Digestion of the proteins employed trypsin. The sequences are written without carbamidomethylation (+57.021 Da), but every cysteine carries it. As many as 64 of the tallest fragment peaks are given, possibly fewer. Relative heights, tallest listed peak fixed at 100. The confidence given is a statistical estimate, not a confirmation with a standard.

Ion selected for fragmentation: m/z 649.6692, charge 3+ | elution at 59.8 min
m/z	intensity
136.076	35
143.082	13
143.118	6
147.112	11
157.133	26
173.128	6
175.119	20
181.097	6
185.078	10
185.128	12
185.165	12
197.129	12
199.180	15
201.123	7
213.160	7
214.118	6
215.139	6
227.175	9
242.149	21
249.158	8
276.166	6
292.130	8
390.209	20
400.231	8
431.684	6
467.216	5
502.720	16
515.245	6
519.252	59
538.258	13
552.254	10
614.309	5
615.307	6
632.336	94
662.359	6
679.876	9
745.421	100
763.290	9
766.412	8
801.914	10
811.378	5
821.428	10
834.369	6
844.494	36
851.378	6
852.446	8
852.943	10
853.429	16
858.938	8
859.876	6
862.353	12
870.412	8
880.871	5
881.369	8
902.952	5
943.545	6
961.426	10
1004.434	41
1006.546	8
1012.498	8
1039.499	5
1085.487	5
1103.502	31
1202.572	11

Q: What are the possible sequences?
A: AAVAEM[+15.9949]KDGDVVLLENTR
Confidence: almost certain

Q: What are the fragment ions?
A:
y6: 745.421
y5: 632.336
y4: 519.252
b10: 1004.434
y7: 844.494
b11: 1103.502
b3: 242.149
y3: 390.209
y1: 175.119
b10++: 502.720
y15++: 853.429
internal LL-CO: 199.180
b2: 143.082
internal VL-CO: 185.165
b12: 1202.572
b11++: 552.254
y15-CH4SO++: 821.428
internal LL: 227.175
internal VL: 213.160
y5-NH3: 615.307
y2: 276.166
b11-CH4SO: 1039.499
b11-H2O: 1085.487
y16++: 902.952

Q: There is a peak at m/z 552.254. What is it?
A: Ion: b11++. m/z: 552.254. Corresponds to the first 11 residues (AAVAEMKDGDV), charge 2+.

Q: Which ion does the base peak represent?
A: Assignment for m/z 745.421: y6, i.e. the last 6 residues (LLENTR), charge 1+.

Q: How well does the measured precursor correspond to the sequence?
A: Against the calculated m/z of 649.6666, the error is +4.0 ppm.